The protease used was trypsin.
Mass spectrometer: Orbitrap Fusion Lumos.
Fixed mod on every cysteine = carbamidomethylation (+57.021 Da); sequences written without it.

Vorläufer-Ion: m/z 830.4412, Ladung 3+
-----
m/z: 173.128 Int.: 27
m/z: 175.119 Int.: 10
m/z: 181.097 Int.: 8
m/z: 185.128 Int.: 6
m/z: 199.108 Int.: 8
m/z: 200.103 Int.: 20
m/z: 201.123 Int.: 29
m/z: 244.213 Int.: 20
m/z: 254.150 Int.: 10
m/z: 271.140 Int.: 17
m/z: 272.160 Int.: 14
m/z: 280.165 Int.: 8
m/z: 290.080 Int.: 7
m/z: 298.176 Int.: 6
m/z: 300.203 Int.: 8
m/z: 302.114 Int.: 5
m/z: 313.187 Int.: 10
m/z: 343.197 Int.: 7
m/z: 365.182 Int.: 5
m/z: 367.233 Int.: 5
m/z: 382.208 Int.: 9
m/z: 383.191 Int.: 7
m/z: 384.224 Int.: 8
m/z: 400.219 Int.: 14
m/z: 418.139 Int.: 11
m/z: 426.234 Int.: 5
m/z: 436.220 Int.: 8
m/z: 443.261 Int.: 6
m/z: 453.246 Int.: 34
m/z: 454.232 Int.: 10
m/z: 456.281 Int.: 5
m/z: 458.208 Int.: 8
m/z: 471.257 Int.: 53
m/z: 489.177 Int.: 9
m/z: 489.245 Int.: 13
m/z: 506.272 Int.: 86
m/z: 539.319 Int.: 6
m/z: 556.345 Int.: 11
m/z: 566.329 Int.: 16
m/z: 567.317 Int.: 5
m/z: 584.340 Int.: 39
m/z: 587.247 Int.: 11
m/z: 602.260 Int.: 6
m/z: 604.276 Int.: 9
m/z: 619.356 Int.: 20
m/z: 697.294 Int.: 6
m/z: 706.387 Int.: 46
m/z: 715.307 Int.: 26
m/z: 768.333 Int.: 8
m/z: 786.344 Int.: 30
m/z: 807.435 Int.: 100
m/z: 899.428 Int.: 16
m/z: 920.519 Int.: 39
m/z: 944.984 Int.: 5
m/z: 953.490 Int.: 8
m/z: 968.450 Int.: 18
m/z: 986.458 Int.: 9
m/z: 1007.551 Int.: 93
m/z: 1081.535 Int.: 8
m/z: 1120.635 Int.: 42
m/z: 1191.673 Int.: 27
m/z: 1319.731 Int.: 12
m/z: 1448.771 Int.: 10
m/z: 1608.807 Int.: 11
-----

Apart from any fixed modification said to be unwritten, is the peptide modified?
None to report.

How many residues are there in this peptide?
A total of 23 residues.

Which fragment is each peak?
a2: 173.128
y1: 175.119
internal PT-H2O: 181.097
internal LA: 185.128
internal PT: 199.108
internal AQ: 200.103
b2: 201.123
b3-H2O: 254.150
internal AQA: 271.140
b3: 272.160
internal PTV-H2O: 280.165
internal CE: 290.080
internal PTV: 298.176
internal LAQ: 313.187
b4-H2O: 382.208
b4-NH3: 383.191
internal LAQA: 384.224
b4: 400.219
internal CEQ: 418.139
a5: 443.261
b5-H2O: 453.246
b5-NH3: 454.232
internal PTVC: 458.208
b5: 471.257
internal CEQA: 489.177
y4-NH3: 489.245
y4: 506.272
a6: 556.345
b6-H2O: 566.329
b6-NH3: 567.317
b6: 584.340
internal PTVCE: 587.247
y5: 619.356
y6: 706.387
internal PTVCEQ: 715.307
y7: 807.435
y8: 920.519
y17-NH3 2+: 944.984
y17 2+: 953.490
y9: 1007.551
y10: 1120.635
y11: 1191.673
y12: 1319.731
y13: 1448.771
y14: 1608.807

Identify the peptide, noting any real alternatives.
SLAQAIPTVCEQALSITSLPFSR [confident, 99%]

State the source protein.
Uncharacterized protein (EHI_178470, C4LUR3), residues 284 to 306.